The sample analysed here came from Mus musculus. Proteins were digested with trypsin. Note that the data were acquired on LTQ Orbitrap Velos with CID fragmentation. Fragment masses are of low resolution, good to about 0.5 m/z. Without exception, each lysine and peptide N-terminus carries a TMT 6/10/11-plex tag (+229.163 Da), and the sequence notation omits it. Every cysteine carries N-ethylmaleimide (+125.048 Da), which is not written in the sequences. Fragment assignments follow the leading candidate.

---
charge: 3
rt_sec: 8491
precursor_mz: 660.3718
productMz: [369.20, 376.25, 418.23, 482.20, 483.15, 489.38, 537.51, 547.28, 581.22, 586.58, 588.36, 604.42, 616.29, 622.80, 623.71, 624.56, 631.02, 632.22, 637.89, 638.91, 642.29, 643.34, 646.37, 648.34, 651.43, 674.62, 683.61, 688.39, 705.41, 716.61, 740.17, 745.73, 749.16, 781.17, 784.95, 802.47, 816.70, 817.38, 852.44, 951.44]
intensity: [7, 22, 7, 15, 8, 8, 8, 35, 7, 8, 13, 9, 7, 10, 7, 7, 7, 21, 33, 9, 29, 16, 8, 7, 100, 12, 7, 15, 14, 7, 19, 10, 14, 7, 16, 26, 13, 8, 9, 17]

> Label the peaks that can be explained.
[(376.25, "y1 +K"), (489.38, "y2 +L"), (604.42, "y3 +D"), (705.41, "y4 +T"), (951.44, "y6 +FV"), (646.37, "y10 2+"), (588.36, "b8 2+"), (637.89, "b9 2+ +V"), (802.47, "b12 2+ +TDL")]

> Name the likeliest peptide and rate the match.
{"TECGLLGFVTDLK": "99%"}

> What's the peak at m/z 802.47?
The peak at m/z 802.47 belongs to b12 2+, i.e. the first 12 residues (TECGLLGFVTDL), charge 2+.

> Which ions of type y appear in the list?
y1, y2, y3, y4, y6 and y10.

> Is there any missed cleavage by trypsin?
Count: 0.